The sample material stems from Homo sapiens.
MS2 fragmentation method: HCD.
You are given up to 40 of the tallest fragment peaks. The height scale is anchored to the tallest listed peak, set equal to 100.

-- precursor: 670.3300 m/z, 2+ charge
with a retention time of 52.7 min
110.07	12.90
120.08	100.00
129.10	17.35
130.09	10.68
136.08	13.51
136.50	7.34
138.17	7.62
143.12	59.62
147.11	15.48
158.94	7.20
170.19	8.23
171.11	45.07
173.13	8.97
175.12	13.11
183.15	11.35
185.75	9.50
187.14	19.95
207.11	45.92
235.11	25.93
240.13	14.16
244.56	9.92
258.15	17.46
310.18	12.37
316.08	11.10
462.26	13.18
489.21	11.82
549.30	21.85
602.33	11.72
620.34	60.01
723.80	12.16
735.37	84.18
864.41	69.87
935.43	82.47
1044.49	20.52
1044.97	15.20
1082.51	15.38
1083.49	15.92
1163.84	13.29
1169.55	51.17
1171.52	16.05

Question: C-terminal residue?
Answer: Arginine (R).

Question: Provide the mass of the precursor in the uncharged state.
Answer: Evaluating 2 × (m/z − 1.00728) gives 1338.645 Da.

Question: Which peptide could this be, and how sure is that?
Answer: AVSFAEDASSSLR
Reliability: 0.99

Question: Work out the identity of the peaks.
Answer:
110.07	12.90 ?
120.08	100.00 imm(F)
129.10	17.35 ?
130.09	10.68 ?
136.08	13.51 ?
136.50	7.34 ?
138.17	7.62 ?
143.12	59.62 a2
147.11	15.48 ?
158.94	7.20 ?
170.19	8.23 ?
171.11	45.07 b2
173.13	8.97 ?
175.12	13.11 y1
183.15	11.35 ?
185.75	9.50 ?
187.14	19.95 ?
207.11	45.92 internal-SF-28
235.11	25.93 internal-SF
240.13	14.16 b3-18
244.56	9.92 ?
258.15	17.46 b3
310.18	12.37 ?
316.08	11.10 ?
462.26	13.18 y4
489.21	11.82 ?
549.30	21.85 y5
602.33	11.72 y6-18
620.34	60.01 y6
723.80	12.16 ?
735.37	84.18 y7
864.41	69.87 y8
935.43	82.47 ?
1044.49	20.52 ?
1044.97	15.20 ?
1082.51	15.38 y10
1083.49	15.92 ?
1163.84	13.29 ?
1169.55	51.17 y11
1171.52	16.05 ?

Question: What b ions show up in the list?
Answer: b2 and b3.

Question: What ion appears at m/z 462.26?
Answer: Peak at m/z 462.26, assigned y4: the last 4 residues (SSLR), charge 1+.

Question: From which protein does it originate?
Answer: Defensin-6 (DEFA6, Q01524), residues 50 to 62.

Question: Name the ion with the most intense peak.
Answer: m/z 120.08 is due to imm(F), that is, the immonium ion of phenylalanine.